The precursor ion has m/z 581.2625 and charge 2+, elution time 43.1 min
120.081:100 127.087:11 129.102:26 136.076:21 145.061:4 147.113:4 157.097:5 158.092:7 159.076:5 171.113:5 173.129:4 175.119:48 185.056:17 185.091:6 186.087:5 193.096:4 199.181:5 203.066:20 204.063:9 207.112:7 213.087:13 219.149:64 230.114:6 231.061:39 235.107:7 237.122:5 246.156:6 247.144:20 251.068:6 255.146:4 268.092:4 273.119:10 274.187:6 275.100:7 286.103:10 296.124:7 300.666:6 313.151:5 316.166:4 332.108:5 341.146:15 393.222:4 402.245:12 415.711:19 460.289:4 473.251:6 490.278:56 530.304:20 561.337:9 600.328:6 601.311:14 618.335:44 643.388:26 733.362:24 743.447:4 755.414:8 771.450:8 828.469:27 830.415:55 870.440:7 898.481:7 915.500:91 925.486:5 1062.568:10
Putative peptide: DDTPDQPFAR (confident)
Mods: none
Explained intensity: 47%
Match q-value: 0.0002
Protein: Staphylococcal nuclease domain-containing protein 1 (PTSG_03616, F2U638)
Position in protein: 539-548
Protein's organism: Salpingoeca rosetta
Residues whose order the peaks leave open: none
Assigned peaks:
- y1, 175.12
- y2, 246.16
- y3, 393.22
- y4, 490.28
- y5, 618.34
- y6, 733.36
- y7, 830.42
- y7(2+), 415.71
- b2, 231.06
- b3, 332.11
- y1-NH3, 158.09
- y4-NH3, 473.25
- y5-NH3, 601.31
- a2, 203.07
- PD-CO internal, 185.09
- PD internal, 213.09
- PFA internal, 316.17
- PDQ internal, 341.15
- imm F, 120.08

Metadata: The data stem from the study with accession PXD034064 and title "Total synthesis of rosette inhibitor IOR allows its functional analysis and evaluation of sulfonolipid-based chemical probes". Protease: trypsin.